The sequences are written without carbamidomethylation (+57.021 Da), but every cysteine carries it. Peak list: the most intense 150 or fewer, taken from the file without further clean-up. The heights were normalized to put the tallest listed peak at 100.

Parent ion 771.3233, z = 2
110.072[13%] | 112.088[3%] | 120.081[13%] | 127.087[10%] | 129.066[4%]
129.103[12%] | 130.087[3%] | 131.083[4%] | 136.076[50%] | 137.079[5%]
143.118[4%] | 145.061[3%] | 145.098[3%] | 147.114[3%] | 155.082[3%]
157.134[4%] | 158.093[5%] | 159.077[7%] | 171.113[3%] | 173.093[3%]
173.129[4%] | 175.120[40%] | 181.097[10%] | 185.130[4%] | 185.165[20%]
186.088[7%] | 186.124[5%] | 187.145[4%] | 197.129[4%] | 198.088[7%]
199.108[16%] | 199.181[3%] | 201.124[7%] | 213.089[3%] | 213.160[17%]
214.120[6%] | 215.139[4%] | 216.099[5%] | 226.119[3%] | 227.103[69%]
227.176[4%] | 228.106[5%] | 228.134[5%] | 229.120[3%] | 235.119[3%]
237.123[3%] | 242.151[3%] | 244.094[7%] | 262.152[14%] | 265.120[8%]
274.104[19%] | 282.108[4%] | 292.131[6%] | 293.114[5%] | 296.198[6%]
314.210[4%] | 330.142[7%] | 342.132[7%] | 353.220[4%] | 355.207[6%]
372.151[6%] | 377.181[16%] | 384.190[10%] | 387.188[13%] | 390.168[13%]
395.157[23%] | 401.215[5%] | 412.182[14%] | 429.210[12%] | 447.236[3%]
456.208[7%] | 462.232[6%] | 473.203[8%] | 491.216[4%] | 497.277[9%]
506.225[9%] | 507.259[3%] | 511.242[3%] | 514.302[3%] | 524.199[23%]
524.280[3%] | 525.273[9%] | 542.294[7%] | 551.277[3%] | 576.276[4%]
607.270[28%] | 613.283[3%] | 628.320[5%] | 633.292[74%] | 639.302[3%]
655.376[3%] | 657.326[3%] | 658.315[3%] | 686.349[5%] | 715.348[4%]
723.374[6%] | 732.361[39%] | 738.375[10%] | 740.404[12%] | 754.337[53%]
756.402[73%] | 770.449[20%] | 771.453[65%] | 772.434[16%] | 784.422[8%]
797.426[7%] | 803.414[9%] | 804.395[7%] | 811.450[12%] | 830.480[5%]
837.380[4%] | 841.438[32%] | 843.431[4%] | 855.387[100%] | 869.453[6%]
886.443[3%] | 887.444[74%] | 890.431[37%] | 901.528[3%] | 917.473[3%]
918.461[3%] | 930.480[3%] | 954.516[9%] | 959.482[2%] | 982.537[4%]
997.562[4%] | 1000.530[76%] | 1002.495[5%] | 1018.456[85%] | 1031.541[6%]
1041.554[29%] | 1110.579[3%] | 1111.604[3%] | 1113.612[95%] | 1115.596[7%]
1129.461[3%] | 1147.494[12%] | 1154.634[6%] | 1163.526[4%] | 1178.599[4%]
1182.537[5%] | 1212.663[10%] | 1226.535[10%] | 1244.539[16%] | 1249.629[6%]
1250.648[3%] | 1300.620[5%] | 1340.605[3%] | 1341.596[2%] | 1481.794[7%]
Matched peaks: 175.120 y1, 377.181 y3, 506.225 y4, 607.270 y5, 754.337 y6, 855.387 y7, 1018.456 y8, 1147.494 y9, 1244.539 y10, 395.157 b4, 524.199 b5, 158.093 y1-NH3, 837.380 y7-H2O, 1226.535 y10-H2O, 155.082 a2, 342.132 DPE internal, 390.168 PEY internal, 491.216 PEYT internal, 112.088 R-NH3 immonium, 120.081 F immonium, 136.076 Y immonium, 137.079 Y immonium iso1
Rank 1: [-17.0265]-QADPEYTFTESDR 99%
Modifications: cyclisation to pyroglutamate on the N-terminus
Calculated monoisotopic mass: 1540.6318 Da
Precursor mass error: +0.2 ppm
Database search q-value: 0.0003
Species: Enterobacter cloacae
Neutral mass: 1540.632 Da
Order taken from the database: Q1-D3, S11-D12

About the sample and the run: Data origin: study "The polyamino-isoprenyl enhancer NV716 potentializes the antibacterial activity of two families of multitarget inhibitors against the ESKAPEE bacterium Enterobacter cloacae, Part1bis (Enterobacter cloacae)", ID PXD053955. Sample from Enterobacter cloacae. The sample: strain: ATCC 23355; material: cell lysate; extract: streptavidin enrichment of click-labelled proteins. Cleaved with trypsin. The measurements were made on Q Exactive Plus. Fragment peaks have been charge-reduced to 1+ wherever their charge could be determined.